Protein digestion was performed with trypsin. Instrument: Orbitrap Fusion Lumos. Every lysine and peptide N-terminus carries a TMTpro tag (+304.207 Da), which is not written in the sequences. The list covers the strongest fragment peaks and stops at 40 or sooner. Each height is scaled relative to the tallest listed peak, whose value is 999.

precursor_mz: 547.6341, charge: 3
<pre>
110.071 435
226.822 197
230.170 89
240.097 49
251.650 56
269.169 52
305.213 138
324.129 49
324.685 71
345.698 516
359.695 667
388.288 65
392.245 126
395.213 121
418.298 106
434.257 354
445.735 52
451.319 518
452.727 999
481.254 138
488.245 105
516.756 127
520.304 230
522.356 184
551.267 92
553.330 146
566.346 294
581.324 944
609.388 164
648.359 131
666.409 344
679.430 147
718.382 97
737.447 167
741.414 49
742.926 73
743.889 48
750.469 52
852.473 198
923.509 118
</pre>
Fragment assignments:
451.319,y1 +K
522.356,y2 +A
609.388,y3 +S
666.409,y4 +G
737.447,y5 +A
852.473,y6 +D
923.509,y7 +A
434.257,b1 +E
581.324,b2 +F
718.382,b3 +H
359.695,b3++
395.213,b4++ +A
452.727,b5++ +D
488.245,b6++ +A
516.756,b7++ +G
551.267,b8-H2O++
553.330,a2
324.129,int. HAD
110.071,imm(H)
305.213,intact tag
Candidate: EFHADAGSAK, firm, 99%
Modified residues: only the fixed ones
Molecular formula: C60[13C]14H115N15[15N]4O22
Precursor mass error: -0.6 ppm
Share of listed intensity explained: 70%
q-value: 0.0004
Stretches of unproven order: none